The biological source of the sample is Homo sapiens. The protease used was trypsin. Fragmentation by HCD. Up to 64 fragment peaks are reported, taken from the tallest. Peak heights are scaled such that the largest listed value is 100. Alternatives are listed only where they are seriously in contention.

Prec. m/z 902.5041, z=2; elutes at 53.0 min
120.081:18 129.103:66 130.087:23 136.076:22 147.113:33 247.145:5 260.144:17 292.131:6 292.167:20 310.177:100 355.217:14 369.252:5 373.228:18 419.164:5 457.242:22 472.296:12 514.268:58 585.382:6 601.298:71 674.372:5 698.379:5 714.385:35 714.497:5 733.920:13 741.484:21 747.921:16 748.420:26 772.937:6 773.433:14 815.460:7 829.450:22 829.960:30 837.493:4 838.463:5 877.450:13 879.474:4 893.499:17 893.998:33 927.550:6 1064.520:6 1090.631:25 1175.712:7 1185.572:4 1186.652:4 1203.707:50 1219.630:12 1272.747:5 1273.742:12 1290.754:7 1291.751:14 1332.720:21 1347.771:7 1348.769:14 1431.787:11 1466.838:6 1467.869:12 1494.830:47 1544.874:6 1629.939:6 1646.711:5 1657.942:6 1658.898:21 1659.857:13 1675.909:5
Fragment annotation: {"147.113": "y1 +K", "310.177": "y2 +Y", "457.242": "y3 +F", "514.268": "y4 +G", "601.298": "y5 +S", "714.385": "y6 +L", "877.450": "y7 +Y", "1219.630": "y9 +RW", "1332.720": "y10 +L", "1431.787": "y11 +V", "1544.874": "y12 +L", "772.937": "y12^2", "260.144": "b2 +MK", "373.228": "b3 +L", "472.296": "b4 +V", "585.382": "b5 +L", "741.484": "b6 +R", "927.550": "b7 +W", "1090.631": "b8 +Y", "1203.707": "b9 +L", "1290.754": "b10 +S", "1347.771": "b11 +G", "1494.830": "b12 +F", "747.921": "b12^2", "829.450": "b13^2 +Y", "129.103": "y1-H2O", "130.087": "y1-NH3", "292.167": "y2-H2O", "355.217": "b3-H2O", "1272.747": "b10-H2O", "1175.712": "a9", "1466.838": "a12", "893.499": "parent-H2O^2", "893.998": "parent-NH3^2", "292.131": "SGF internal", "120.081": "imm. F", "136.076": "imm. Y", "748.420": "b12^2 13C"}
Putative peptide: MKLVLRWYLSGFYK (probable); else KMLVLRWYLSGFYK (unlikely)
Calculated monoisotopic mass: 1802.9906 Da | Precursor mass error: +1.7 ppm | Matched intensity: 80% | Protein match: Oxysterol-binding protein-related protein 5 (OSBPL5, Q9H0X9) | Organism: Homo sapiens | Precursor neutral mass: 1802.994 Da